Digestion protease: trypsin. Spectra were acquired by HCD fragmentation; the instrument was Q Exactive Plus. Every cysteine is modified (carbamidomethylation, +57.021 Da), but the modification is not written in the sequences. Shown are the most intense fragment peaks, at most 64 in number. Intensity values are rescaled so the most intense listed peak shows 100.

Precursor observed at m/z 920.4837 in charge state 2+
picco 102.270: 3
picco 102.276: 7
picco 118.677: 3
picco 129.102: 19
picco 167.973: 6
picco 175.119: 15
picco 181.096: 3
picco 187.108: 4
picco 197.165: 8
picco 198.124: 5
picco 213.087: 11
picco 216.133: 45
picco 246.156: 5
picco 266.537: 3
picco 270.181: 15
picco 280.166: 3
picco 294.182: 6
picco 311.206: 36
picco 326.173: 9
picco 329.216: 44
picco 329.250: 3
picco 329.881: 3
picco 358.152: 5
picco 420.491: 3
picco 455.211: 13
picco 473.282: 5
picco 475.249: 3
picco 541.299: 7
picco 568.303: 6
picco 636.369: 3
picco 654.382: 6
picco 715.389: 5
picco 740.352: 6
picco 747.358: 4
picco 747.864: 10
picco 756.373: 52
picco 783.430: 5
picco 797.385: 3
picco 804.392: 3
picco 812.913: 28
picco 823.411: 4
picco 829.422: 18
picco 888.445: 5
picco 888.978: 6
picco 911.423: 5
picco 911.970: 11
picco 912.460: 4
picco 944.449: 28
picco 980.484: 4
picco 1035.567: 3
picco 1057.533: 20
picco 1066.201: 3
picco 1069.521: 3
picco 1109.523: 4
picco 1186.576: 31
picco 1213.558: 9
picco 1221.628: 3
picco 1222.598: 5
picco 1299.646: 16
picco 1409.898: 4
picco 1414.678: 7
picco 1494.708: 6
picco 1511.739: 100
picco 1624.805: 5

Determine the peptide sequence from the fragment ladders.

For the precursor at m/z 920.4837 in charge state 2+, the neutral mass is 1838.953 Da.

Series: y; read from: C-terminus; start: water plus a proton (19.018):
y1 175.119: +156.101 = R
y2 246.156: +71.037 = A
y4 473.282: +227.126 = perhaps A + R, or L/I + N, or Q + V (order unknown)
y6 715.389: +242.107 = perhaps E + L/I, or N + Q (order unknown)
y7 829.422: +114.033 = N
y8 944.449: +115.027 = D
y9 1057.533: +113.084 = L/I
y10 1186.576: +129.043 = E
y11 1299.646: +113.070 = L/I
y12 1414.678: +115.032 = D
y13 1511.739: +97.061 = P
y14 1624.805: +113.066 = L/I
From the final y ion to the full peptide (MH+): 215.16 = a gap, not read here

Reading from the N-terminal end, the b series starts at a proton (1.007):
b2 216.133: +215.126 = perhaps K + S (order unknown)
b3 329.216: +113.083 = L/I
b5 541.299: +212.083 = perhaps D + P (order unknown)
b6 654.382: +113.083 = L/I
b7 783.430: +129.048 = E

These steps get as far as [gap 215.126]LPDLELDN[gap 242.107][gap 227.126]AR, leaving the gaps open. Leu and Ile weigh the same, so both are written L.

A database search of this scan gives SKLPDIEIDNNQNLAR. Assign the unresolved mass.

215.126: SK, 215.127 by calculation
242.107: NQ, 242.102 by calculation
227.126: NL, 227.127 by calculation
The peptide's calculated mass is 1838.949 Da.

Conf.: confident, 99%
Peak identities:
y13	1511.739
y13^2	756.373
b2	216.133
b3	329.216
b3-H2O	311.206
y10	1186.576
y14^2	812.913
y8	944.449
y9	1057.533
y7	829.422
y11	1299.646
y1	175.119
int. PDIE	455.211
precursor-NH3^2	911.970
int. PD	213.087
y13-NH3^2	747.864
b5	541.299
y12	1414.678
b6	654.382
y13-NH3	1494.708
b7	783.430
b2-H2O	198.124
y6	715.389
y2	246.156
y14	1624.805
b11-NH3	1222.598
y4	473.282
y13-H2O^2	747.358
b6-H2O	636.369
y14-NH3^2	804.392